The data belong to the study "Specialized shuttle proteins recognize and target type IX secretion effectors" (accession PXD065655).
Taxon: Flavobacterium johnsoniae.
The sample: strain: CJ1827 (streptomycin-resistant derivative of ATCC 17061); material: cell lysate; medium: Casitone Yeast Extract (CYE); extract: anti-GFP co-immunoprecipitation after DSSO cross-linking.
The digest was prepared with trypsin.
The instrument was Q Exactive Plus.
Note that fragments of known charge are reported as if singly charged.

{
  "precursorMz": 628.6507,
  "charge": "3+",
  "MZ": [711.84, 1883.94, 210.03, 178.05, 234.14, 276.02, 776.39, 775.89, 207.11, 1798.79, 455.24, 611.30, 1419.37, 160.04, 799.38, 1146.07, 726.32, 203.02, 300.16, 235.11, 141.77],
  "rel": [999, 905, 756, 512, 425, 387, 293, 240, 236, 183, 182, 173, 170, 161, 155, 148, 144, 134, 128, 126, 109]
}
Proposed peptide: FSVKPVENEKDTFESK
Match confidence: 90%
Error: -0.5 ppm
Intensity explained: 54%
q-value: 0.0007
Source protein: Peptidase M1 membrane alanine aminopeptidase domain-containing protein (SAMN05444388_104142, A0A1M5MDU4)
Protein positions: 710-725
Observed mass: 1882.930 Da
Residues whose order the peaks leave open: F1-S2, P5-K10, T12-E14, S15-K16
Labelled peaks: 234.14 = y(2), 611.30 = y(5), 726.32 = y(6), 711.84 = y(12) 2+, 775.89 = y(13) 2+, 235.11 = b(2), 207.11 = a(2), 1883.94 = p, 776.39 = y(13) 2+ isotope